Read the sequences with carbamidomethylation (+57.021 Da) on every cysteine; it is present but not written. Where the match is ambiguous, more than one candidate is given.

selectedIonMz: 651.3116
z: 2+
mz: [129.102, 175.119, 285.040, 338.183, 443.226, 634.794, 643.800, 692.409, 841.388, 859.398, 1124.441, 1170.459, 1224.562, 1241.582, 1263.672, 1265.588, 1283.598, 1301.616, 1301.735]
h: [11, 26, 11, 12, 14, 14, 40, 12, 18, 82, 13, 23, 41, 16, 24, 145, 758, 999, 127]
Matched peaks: 175.119 y1, 692.409 y6, 859.398 y7, 443.226 b4, 841.388 y7-18, 1301.616 precursor
Best hit: QKADEAYLIGR with a calcium ion in place of two protons (+37.947 Da) (unlocalised) - weak
Neutral mass: 1300.609 Da

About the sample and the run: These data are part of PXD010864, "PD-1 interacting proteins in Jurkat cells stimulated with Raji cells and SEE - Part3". Source species: Homo sapiens. Recorded for this sample: strain: Jurkat T cells with Raji B cells; material: cell lysate; extract: Strep-Tactin affinity purification of PD-1 complexes. Enzymatic digestion was performed using trypsin. What were the spectra measured on? Orbitrap Fusion Lumos. These are deconvoluted peaks, so an ion of higher charge, the precursor included, can appear at its 1+ m/z.